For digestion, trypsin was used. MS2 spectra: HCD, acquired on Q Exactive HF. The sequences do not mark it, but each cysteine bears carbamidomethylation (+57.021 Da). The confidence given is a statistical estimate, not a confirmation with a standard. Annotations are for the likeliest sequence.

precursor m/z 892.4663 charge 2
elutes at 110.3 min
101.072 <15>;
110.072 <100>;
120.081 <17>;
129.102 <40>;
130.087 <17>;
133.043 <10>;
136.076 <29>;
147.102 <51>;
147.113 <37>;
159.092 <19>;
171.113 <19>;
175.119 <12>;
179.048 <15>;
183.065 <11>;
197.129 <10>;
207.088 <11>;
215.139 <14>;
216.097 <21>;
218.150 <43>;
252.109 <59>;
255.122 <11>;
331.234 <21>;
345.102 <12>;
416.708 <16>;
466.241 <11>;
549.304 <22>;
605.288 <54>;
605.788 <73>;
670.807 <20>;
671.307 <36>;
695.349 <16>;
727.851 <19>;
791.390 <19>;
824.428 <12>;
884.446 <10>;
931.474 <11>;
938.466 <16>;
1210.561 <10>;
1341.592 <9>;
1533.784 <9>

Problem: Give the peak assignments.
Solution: 147.11 is y1 | 218.15 is y2 | 331.23 is y3 | 252.11 is b2 | 695.35 is b6 | 416.71 is b7²⁺ | 931.47 is b8 | 466.24 is b8²⁺ | 605.29 is b10²⁺ | 670.81 is b11²⁺ | 129.10 is y1-H2O | 130.09 is y1-NH3 | 197.13 is int(TL-H2O) | 215.14 is int(TL) | 216.10 is int(NT) | 101.07 is Q immonium | 110.07 is H immonium | 136.08 is Y immonium | 605.79 is b10²⁺ isotope

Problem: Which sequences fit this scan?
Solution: HNTTLQHVYDMLLAK, probability 99%

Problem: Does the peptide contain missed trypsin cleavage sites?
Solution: None were missed.

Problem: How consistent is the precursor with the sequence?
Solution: The theoretical m/z is 892.4616, which gives an error of +5.2 ppm.

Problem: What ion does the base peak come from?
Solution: At m/z 110.072: H immonium, corresponding to the immonium ion of histidine.